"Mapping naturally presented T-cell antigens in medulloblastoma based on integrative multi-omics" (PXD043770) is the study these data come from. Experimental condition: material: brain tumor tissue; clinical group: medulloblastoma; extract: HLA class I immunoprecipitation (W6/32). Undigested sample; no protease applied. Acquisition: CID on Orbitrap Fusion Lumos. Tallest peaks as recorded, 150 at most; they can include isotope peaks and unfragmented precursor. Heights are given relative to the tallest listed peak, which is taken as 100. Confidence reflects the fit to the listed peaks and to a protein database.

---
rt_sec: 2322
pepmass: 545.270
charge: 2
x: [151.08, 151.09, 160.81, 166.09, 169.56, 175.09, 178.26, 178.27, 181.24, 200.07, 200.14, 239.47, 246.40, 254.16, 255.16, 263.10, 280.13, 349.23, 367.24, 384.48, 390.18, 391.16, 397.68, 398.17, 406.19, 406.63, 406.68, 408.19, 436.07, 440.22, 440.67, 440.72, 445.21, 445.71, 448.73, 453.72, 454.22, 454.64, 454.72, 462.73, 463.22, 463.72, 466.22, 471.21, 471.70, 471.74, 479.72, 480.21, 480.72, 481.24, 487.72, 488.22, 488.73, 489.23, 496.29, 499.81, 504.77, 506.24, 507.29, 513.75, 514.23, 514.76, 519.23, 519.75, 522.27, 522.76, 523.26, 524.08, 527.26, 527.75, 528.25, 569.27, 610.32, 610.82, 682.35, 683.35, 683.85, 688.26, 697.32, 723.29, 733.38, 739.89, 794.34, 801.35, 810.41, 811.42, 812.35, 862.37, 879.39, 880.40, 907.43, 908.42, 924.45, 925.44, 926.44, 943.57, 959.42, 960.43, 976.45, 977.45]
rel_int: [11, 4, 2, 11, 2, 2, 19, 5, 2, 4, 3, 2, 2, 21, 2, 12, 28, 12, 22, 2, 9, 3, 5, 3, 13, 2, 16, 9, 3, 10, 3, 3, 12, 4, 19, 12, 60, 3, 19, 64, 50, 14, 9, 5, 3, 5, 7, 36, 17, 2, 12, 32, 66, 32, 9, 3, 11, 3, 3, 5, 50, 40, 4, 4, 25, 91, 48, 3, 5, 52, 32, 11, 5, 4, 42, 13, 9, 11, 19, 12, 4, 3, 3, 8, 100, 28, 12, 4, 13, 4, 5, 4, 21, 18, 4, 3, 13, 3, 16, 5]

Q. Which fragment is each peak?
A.
  166.09 y1 +F
  280.13 y2 +N
  408.19 y3 +Q
  723.29 y6 +EGE
  879.39 y7 +R
  976.45 y8 +P
  488.73 y8 2+
  367.24 b3 +LPR
  496.29 b4 +E
  682.35 b6 +GE
  810.41 b7 +Q
  924.45 b8 +N
  462.73 b8 2+
  263.10 y2-NH3
  390.18 y3-H2O
  391.16 y3-NH3
  862.37 y7-NH3
  959.42 y8-NH3
  479.72 y8-H2O 2+
  480.21 y8-NH3 2+
  349.23 b3-H2O
  907.43 b8-NH3
  453.72 b8-H2O 2+
  454.22 b8-NH3 2+
  254.16 PR internal
  440.22 PREG internal
  569.27 PREGE internal
  697.32 PREGEQ internal
  255.16 PR internal M+1
  454.72 b8-NH3 2+ M+1
  480.72 y8-NH3 2+ M+1
  489.23 y8 2+ M+1
  683.35 b6 M+1
  811.42 b7 M+1
  880.40 y7 M+1
  960.43 y8-NH3 M+1
  977.45 y8 M+1

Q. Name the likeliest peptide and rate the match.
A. {"LPREGEQNF": "very strong"}

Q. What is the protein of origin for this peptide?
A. Nck-associated protein 1-like (NCKAP1L, P55160), residues 818 to 826.

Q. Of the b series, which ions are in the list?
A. b3, b4, b6, b7 and b8.

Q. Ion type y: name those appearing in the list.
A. y1, y2, y3, y6, y7 and y8.